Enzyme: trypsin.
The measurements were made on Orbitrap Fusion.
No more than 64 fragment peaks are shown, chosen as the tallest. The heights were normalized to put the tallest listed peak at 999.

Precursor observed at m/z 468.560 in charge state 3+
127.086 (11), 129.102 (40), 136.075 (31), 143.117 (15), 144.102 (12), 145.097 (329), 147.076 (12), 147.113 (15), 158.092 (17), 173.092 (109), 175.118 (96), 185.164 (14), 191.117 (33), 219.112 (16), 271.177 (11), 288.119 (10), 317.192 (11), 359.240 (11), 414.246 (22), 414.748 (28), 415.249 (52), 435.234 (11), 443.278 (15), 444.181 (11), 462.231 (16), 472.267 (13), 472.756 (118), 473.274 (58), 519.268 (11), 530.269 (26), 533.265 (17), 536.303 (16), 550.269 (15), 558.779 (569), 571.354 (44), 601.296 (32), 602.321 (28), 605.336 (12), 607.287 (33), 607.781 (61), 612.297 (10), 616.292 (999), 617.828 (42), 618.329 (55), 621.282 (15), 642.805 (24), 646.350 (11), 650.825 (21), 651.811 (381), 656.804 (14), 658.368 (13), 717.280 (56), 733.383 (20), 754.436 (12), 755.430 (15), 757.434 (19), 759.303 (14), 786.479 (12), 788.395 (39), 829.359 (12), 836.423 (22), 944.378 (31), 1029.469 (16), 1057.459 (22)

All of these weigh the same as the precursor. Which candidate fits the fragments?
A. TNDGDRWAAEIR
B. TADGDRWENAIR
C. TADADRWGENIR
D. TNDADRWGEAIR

Candidate B. Matched b and y ion counts: 2 for A, 10 for B, 6 for C and 3 for D.

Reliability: 99%
Fragment annotation:
145.097,a2
158.092,y1-NH3
173.092,b2
175.118,y1
271.177,y2-NH3
288.119,b3
359.240,y3
444.181,int DGDR
472.756,y7++
530.269,y8++
550.269,y9-NH3++
558.779,y9++
602.321,y5
607.287,y10-H2O++
607.781,y10-NH3++
616.292,y10++
642.805,y11-H2O++
651.811,y11++